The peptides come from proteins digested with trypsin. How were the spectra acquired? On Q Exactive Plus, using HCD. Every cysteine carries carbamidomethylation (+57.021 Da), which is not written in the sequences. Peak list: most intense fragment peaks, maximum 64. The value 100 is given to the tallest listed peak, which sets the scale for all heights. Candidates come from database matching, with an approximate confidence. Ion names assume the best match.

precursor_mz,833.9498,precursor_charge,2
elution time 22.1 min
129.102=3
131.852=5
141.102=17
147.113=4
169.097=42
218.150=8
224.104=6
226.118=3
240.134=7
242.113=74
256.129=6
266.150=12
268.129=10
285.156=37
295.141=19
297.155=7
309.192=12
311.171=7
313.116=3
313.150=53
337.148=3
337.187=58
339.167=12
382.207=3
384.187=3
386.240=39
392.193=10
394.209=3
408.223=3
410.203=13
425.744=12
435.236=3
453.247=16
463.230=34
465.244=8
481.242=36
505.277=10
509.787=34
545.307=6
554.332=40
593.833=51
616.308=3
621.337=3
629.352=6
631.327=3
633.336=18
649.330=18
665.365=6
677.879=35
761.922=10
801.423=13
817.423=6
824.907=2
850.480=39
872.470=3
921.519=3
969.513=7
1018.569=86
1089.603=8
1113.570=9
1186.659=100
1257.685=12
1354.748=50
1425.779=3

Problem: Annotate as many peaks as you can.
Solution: 129.102 -> y1-H2O; 141.102 -> internal-PA-CO; 147.113 -> y1; 169.097 -> internal-PA; 218.150 -> y2; 224.104 -> b3-H2O; 226.118 -> internal-QP; 240.134 -> internal-APA; 242.113 -> b3; 266.150 -> internal-PAP; 285.156 -> a4; 295.141 -> b4-H2O; 297.155 -> internal-PAQ; 311.171 -> internal-APAA; 313.150 -> b4; 337.187 -> internal-PAPA; 382.207 -> a5; 386.240 -> y4; 392.193 -> b5-H2O; 394.209 -> internal-PAQP; 408.223 -> internal-PAPAA; 410.203 -> b5; 425.744 -> y9²⁺; 453.247 -> a6; 463.230 -> b6-H2O; 465.244 -> internal-PAPAQ; 481.242 -> b6; 505.277 -> internal-PAPAPA; 509.787 -> y11²⁺; 545.307 -> y12²⁺; 554.332 -> y6; 593.833 -> y13²⁺; 621.337 -> a8; 629.352 -> y14²⁺; 649.330 -> b8; 665.365 -> y7-NH3; 677.879 -> y15²⁺; 761.922 -> y17²⁺; 817.423 -> b10; 850.480 -> y9; 921.519 -> y10; 1018.569 -> y11; 1089.603 -> y12; 1113.570 -> b13; 1186.659 -> y13; 1257.685 -> y14; 1354.748 -> y15; 1425.779 -> y16

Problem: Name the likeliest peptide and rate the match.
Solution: SGPAPAPAPAPAQPAPAAK (very strong)

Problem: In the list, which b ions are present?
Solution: b3, b4, b5, b6, b8, b10 and b13.

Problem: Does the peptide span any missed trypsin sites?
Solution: None were missed.

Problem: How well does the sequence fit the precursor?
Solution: The m/z should be 833.9492 in theory, so the error is +0.7 ppm.